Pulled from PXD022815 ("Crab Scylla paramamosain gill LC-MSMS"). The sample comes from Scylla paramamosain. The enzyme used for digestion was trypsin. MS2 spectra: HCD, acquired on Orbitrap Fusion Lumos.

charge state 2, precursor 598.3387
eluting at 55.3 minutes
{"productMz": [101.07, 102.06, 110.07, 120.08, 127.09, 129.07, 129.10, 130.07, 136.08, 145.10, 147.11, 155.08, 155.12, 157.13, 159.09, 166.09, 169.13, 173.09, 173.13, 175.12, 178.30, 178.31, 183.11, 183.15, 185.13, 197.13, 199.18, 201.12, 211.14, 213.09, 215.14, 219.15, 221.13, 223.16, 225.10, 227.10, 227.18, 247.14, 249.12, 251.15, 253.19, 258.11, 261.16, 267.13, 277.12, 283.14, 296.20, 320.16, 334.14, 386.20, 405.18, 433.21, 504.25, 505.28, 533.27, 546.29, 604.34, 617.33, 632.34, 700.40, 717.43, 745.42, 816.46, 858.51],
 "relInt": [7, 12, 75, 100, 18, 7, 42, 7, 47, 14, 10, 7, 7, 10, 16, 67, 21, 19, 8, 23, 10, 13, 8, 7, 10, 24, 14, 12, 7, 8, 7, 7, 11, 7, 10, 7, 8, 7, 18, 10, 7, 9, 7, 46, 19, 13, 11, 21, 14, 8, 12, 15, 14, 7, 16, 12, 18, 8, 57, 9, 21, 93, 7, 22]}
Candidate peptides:
1) KAGEFVLIATF (confidence 0.99)
Chemical formula: C58H90N12O15
Error: -1.7 ppm
Share of listed intensity explained: 47%
Backbone bonds with an ion: 7 of 10
Residues whose order the peaks leave open: K1-E4
Peak labels:
* 102.06 = immonium E
* 120.08 = immonium F
* 166.09 = y1
* 183.11 = b2-17
* 249.12 = y2-18
* 258.11 = AGE internal
* 267.13 = y2
* 320.16 = y3-18
* 334.14 = GEF internal
* 386.20 = b4
* 405.18 = AGEF internal
* 433.21 = GEFV internal
* 505.28 = a5
* 533.27 = b5
* 604.34 = a6
* 632.34 = b6
* 717.43 = a7
* 745.42 = b7
* 858.51 = b8